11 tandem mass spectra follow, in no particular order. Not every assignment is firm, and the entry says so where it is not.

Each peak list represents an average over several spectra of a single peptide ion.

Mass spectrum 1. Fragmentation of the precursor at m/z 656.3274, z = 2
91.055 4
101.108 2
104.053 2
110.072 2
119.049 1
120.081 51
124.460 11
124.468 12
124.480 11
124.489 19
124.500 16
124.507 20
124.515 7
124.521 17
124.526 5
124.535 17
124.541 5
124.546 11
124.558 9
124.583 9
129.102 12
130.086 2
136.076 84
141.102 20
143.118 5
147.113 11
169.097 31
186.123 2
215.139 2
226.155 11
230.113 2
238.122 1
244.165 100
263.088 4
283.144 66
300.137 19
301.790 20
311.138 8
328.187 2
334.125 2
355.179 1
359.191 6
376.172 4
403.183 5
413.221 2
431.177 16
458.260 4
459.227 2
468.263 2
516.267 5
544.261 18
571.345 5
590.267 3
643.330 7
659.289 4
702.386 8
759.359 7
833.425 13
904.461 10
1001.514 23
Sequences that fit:
* YFPAMMLVDPK | near certain
Explained intensity: 70%
Annotated peaks:
mz,ion
101.11,immonium K
104.05,immonium M
120.08,immonium F
129.10,y1-H2O+
130.09,y1-NH3+
136.08,immonium Y
141.10,PA-CO internal
147.11,y1+
169.10,PA internal
226.16,y2-H2O+
244.17,y2+
263.09,MM internal
283.14,a2+
300.14,PAM internal
311.14,b2+
328.19,LVD internal
334.13,AMM internal
359.19,y3+
376.17,MML internal
431.18,PAMM internal
458.26,y4+
459.23,MLVD internal
544.26,PAMML internal
571.35,y5+
643.33,PAMMLV internal
702.39,y6+
833.43,y7+
904.46,y8+
1001.51,y9+

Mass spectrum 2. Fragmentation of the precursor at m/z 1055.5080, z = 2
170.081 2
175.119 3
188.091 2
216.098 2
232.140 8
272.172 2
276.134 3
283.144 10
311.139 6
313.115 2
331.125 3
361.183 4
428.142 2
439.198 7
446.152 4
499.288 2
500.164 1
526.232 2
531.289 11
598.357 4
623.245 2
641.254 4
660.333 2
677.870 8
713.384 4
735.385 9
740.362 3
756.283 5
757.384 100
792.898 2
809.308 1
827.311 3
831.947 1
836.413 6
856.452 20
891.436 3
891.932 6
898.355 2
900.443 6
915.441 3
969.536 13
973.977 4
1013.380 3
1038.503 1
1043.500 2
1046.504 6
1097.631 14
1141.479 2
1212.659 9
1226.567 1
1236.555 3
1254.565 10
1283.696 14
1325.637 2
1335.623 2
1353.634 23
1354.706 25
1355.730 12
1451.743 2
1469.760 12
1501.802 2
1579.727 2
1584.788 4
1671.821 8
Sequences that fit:
* YFQSDN[Deamidated]AADKLVPEGIEGR | near certain
Explained intensity: 85%
Annotated peaks:
mz,ion
175.12,y1+
216.10,QS internal
232.14,y2+
276.13,FQ internal
283.14,a2+
311.14,b2+
313.12,QSD-H2O internal
331.13,QSD internal
361.18,y3+
439.20,b3+
446.15,QSDN[Deamidated] internal
526.23,b4+
531.29,y5+
623.25,b5-H2O+
641.25,b5+
660.33,y6+
677.87,y13++
735.39,y14++
740.36,y7-NH3+
756.28,b6+
757.38,y7+
792.90,y15++
809.31,b7-H2O+
836.41,y16++
856.45,y8+
891.44,y17-H2O++
891.93,y17-NH3++
898.36,b8+
900.44,y17++
969.54,y9+
973.98,y18++
1013.38,b9+
1046.50,precursor-H2O++
1097.63,y10+
1141.48,b10+
1212.66,y11+
1226.57,a11+
1236.56,b11-H2O+
1254.57,b11+
1283.70,y12+
1325.64,a12+
1335.62,b12-H2O+
1353.63,b12+
1451.74,y14-H2O+
1469.76,y14+
1579.73,b14+
1584.79,y15+
1671.82,y16+

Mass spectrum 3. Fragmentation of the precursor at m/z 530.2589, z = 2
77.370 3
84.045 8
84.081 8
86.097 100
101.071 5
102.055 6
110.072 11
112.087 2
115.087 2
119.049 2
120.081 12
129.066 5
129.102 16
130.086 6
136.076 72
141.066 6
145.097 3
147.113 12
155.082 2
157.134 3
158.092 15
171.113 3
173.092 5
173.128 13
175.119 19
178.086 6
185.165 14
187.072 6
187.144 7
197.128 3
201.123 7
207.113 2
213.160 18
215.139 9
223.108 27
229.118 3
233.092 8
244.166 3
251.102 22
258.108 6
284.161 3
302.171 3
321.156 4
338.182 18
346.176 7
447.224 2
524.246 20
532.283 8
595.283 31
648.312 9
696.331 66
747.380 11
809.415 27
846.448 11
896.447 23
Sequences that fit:
* YSITAGEYR | near certain
Explained intensity: 77%
Annotated peaks:
mz,ion
84.05,immonium E-H2O
86.10,immonium L/I
101.07,AG-CO internal
102.06,immonium E
112.09,immonium R-NH3
129.07,AG internal
136.08,immonium Y
145.10,TA-CO internal
155.08,TA-H2O internal
158.09,y1-NH3+
173.09,TA internal
173.13,SI-CO internal
175.12,y1+
187.07,GE internal
187.14,IT-CO internal
197.13,IT-H2O internal
201.12,SI internal
215.14,IT internal
223.11,a2+
233.09,b2-H2O+
251.10,b2+
258.11,AGE internal
284.16,SIT-H2O internal
302.17,SIT internal
321.16,y2-NH3+
338.18,y2+
346.18,b3-H2O+
447.22,b4-H2O+
524.25,y4+
595.28,y5+
696.33,y6+
809.42,y7+
896.45,y8+

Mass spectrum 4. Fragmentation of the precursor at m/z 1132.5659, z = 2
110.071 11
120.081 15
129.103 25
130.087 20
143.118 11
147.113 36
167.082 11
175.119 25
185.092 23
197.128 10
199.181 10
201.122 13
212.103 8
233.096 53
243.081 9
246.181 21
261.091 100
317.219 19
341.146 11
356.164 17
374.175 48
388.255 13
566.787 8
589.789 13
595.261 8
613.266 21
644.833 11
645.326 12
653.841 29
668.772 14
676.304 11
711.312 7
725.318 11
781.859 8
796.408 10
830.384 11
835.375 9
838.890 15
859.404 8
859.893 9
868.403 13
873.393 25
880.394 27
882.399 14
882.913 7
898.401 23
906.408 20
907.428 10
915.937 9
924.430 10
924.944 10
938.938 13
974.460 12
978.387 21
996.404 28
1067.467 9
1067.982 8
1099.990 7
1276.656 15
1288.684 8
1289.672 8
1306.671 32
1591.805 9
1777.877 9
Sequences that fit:
* EMLIADGIDPNELLNSLAAVK plus a potassium ion in place of a proton (+37.956 Da), site not determined | very likely
Annotated peaks:
mz,ion
129.10,y1-H2O+
130.09,y1-NH3+
147.11,y1+
201.12,SL internal
212.10,PN internal
233.10,a2+
243.08,b2-H2O+
246.18,y2+
261.09,b2+
317.22,y3+
356.16,b3-H2O+
374.18,b3+
388.26,y4+
644.83,y12-H2O++
645.33,y12-NH3++
653.84,y12++
796.41,y15++
1306.67,y12+
1591.81,y15+
1777.88,y17+

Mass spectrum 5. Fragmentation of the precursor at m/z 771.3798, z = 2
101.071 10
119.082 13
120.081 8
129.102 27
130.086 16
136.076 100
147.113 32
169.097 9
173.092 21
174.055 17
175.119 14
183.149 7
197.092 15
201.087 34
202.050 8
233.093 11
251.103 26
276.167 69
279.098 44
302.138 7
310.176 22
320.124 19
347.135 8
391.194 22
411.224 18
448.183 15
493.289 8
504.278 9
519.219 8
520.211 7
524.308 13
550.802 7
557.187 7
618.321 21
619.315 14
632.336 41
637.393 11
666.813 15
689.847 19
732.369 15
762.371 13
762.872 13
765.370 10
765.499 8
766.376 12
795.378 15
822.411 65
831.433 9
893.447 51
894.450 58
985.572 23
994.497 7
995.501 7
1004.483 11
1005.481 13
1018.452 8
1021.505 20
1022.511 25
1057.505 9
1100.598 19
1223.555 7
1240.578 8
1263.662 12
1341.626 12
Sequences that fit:
* YDYDGYKILTYK | near certain
Explained intensity: 39%
Annotated peaks:
mz,ion
129.10,y1-H2O+
130.09,y1-NH3+
136.08,immonium Y
147.11,y1+
251.10,a2+
279.10,b2+
310.18,y2+
411.22,y3+
493.29,y8++
524.31,y4+
550.80,y9++
557.19,b4+
632.34,y10++
637.39,y5+
689.85,y11++
762.37,precursor-H2O++
762.87,precursor-NH3++
985.57,y8+
1018.45,b8+
1100.60,y9+
1263.66,y10+

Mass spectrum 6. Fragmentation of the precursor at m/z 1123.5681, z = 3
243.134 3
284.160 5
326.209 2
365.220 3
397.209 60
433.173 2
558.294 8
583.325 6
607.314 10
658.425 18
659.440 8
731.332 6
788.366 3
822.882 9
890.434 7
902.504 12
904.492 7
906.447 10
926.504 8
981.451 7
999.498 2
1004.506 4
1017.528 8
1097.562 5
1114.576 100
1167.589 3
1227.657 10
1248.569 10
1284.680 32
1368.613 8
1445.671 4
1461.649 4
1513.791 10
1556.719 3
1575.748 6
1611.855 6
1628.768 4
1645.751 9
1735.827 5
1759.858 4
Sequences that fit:
* EADYYLNEHLPDIAIVDLGLPDEDGLSLIR | toss-up
* EADYYLNEHIPDIAIVDLGLPDEDGLSLIR | toss-up
Annotated peaks (first sequence):
mz,ion
397.21,PDIA internal
658.43,y6+
659.44,y6+ M+1
822.88,b14++
902.50,y8+
999.50,y9-H2O+
1017.53,y9+
1097.56,y10-NH3+
1114.58,y10+
1167.59,b21-H2O++
1227.66,y11+
1248.57,b10+
1284.68,y12+
1611.86,y15+

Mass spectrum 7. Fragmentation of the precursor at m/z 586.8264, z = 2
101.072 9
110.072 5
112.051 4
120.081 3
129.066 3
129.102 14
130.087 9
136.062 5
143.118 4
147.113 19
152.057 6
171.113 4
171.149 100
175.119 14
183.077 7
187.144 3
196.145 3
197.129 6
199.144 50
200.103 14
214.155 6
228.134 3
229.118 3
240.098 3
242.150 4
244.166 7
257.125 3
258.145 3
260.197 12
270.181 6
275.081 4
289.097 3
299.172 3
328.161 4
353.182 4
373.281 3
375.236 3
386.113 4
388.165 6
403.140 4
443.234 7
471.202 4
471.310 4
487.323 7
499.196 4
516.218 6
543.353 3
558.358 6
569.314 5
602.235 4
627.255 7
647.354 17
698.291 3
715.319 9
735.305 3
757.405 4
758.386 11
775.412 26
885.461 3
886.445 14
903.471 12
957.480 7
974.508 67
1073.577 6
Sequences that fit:
* VVAQQC[Carbamidomethyl]NILK | near certain
Explained intensity: 73%
Annotated peaks:
mz,ion
101.07,immonium Q
129.10,y1-H2O+
130.09,y1-NH3+
143.12,VA-CO internal
147.11,y1+
171.11,VA internal
171.15,a2+
199.14,b2+
200.10,AQ internal
228.13,NI internal
257.13,QQ internal
260.20,y2+
270.18,b3+
275.08,C[Carbamidomethyl]N internal
289.10,QC[Carbamidomethyl] internal
299.17,VAQ internal
328.16,AQQ internal
373.28,y3+
388.17,C[Carbamidomethyl]NI internal
403.14,QC[Carbamidomethyl]N internal
487.32,y4+
516.22,QC[Carbamidomethyl]NI internal
647.35,y5+
758.39,y6-NH3+
775.41,y6+
886.45,y7-NH3+
903.47,y7+
957.48,y8-NH3+
974.51,y8+
1073.58,y9+

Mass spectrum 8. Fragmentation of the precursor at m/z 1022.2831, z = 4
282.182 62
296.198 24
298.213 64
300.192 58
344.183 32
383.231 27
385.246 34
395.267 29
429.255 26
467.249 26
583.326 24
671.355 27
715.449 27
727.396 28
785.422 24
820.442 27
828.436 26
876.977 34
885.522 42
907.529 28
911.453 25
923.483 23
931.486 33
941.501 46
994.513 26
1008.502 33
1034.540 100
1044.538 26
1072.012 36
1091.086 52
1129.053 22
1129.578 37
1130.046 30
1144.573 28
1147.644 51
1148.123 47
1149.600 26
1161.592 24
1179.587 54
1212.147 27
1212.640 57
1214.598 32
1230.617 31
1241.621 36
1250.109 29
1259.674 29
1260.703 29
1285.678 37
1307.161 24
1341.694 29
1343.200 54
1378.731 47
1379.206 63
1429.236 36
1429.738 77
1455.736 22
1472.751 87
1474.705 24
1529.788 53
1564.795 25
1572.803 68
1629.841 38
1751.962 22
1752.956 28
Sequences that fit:
* VVTLAN[Deamidated]TEISLSTADFELLWELATHAGQIMDRDALLK | very likely
Explained intensity: 50%
Annotated peaks:
mz,ion
282.18,b3-H2O+
298.21,ALL internal
300.19,b3+
344.18,TEI internal
385.25,VTLA internal
395.27,b4-H2O+
715.45,y6+
820.44,y15++
876.98,y16++
941.50,y17++
1034.54,y18++
1091.09,y19++
1129.58,y30+++
1147.64,y20++
1212.15,y21++
1212.64,b12-NH3+
1259.67,y11+
1285.68,y22++
1343.20,y23++
1378.73,b25++
1429.24,y25++
1429.74,y25++ M+1
1472.75,y26++
1572.80,y28++
1752.96,y16+

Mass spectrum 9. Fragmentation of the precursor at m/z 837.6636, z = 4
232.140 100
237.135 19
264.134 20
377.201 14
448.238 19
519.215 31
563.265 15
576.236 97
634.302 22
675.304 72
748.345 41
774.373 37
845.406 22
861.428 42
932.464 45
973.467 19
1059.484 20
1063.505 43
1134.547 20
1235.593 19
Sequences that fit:
* WTVNLDMPSLSLRGESAPTTAFGAAVVGGDN[Deamidated]GR | toss-up
Annotated peaks:
mz,ion
232.14,y2+
519.22,y5+
576.24,y6+
675.30,y7+
774.37,y8+
845.41,y9+
973.47,y11+

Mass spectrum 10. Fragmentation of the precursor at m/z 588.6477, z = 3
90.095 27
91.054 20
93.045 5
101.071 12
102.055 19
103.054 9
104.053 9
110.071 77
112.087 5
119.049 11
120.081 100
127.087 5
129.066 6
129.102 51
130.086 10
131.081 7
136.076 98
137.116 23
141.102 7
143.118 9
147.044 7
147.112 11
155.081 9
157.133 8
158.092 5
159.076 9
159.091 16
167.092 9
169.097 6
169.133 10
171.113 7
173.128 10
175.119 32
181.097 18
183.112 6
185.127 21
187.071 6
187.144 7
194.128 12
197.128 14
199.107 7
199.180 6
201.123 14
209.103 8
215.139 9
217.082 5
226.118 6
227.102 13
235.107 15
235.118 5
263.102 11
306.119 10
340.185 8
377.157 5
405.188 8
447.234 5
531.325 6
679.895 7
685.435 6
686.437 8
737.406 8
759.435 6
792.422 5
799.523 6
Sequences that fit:
* YQDLTRLDVEIKDR | toss-up
Annotated peaks:
mz,ion
101.07,immonium Q
102.06,immonium E
112.09,immonium R-NH3
136.08,immonium Y
158.09,y1-NH3+
175.12,y1+
531.33,y4+
759.44,y6+
792.42,y13-NH3++

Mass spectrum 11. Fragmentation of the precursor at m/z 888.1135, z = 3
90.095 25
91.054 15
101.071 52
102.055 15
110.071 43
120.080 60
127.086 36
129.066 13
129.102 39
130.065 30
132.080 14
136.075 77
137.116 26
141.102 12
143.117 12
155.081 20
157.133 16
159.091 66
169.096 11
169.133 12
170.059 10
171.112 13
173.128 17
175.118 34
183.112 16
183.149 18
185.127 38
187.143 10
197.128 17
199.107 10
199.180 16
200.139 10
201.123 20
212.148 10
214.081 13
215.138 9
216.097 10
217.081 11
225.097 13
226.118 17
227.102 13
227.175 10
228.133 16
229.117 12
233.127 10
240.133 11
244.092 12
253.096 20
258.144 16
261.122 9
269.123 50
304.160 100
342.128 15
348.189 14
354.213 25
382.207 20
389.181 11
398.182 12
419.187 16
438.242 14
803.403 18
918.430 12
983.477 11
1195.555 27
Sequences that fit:
* WTQPGNIVTNGAYTLKDWVVN[Deamidated]ER | toss-up
Annotated peaks:
mz,ion
101.07,immonium Q
102.06,immonium E
136.08,immonium Y
159.09,immonium W
175.12,y1+
269.12,PGN internal
304.16,y2+
382.21,PGNI internal
398.18,b3-H2O+
419.19,y3+
803.40,y6+
918.43,y7+

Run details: The sample was taken from Escherichia coli. Fragmentation by HCD.